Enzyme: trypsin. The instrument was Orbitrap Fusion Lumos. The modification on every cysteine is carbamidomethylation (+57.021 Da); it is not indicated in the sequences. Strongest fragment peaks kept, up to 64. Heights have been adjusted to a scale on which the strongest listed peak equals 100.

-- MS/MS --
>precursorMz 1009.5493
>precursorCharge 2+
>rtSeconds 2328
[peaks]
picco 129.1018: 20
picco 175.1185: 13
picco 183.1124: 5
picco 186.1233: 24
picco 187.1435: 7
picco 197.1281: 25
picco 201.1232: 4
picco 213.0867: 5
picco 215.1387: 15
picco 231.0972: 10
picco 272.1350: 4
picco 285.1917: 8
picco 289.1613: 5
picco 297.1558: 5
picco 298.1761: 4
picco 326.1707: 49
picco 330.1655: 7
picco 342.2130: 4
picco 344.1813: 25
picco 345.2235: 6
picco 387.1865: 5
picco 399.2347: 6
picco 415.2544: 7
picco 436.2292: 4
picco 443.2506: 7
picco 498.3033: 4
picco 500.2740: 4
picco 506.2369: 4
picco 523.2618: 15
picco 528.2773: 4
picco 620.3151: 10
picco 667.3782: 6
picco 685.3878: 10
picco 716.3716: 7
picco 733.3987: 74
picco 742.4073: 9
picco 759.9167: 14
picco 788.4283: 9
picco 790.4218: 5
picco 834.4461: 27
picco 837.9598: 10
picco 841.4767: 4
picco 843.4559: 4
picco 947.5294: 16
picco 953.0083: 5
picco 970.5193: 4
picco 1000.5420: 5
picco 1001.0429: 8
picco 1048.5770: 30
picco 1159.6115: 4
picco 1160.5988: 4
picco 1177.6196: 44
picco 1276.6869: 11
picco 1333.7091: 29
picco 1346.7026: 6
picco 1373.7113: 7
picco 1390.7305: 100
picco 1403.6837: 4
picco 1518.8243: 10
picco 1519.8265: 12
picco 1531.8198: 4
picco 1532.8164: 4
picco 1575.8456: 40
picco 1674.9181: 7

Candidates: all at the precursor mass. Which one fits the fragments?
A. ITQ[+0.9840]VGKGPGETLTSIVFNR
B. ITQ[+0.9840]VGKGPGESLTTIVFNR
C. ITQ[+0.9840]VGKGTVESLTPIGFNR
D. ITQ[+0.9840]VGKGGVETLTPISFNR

D, peptide ITQ[+0.9840]VGKGGVETLTPISFNR. Matching the b and y ions to the spectrum gives 18 for A, 19 for B, 17 for C and 27 for D.

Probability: 0.99
Peak annotations: y1 at 175.1185, y2 at 289.1613, y3 at 436.2292, y4 at 523.2618, y6 at 733.3987, y7 at 834.4461, y8 at 947.5294, y9 at 1048.5770, y10 at 1177.6196, y11 at 1276.6869, y12 at 1333.7091, y13 at 1390.7305, y14 at 1518.8243, y14++ at 759.9167, y15 at 1575.8456, y15++ at 788.4283, y16 at 1674.9181, y16++ at 837.9598, y18++ at 953.0083, b2 at 215.1387, b3 at 344.1813, b4 at 443.2506, b5 at 500.2740, b7 at 685.3878, b8 at 742.4073, b9 at 841.4767, b10 at 970.5193, y2-NH3 at 272.1350, y4-NH3 at 506.2369, y6-NH3 at 716.3716, y10-H2O at 1159.6115, y10-NH3 at 1160.5988, y13-NH3 at 1373.7113, b2-H2O at 197.1281, b3-H2O at 326.1707, b7-H2O at 667.3782, a2 at 187.1435, a4 at 415.2544, parent-H2O++ at 1000.5420, parent-NH3++ at 1001.0429, int. IS-H2O at 183.1124, int. GK at 186.1233, int. IS at 201.1232, int. TQ[+0.9840]-H2O at 213.0867, int. TQ[+0.9840] at 231.0972, int. VGK at 285.1917, int. PIS at 298.1761, int. TQ[+0.9840]V at 330.1655, int. VGKG at 342.2130, int. TQ[+0.9840]VG at 387.1865, y14 isotope at 1519.8265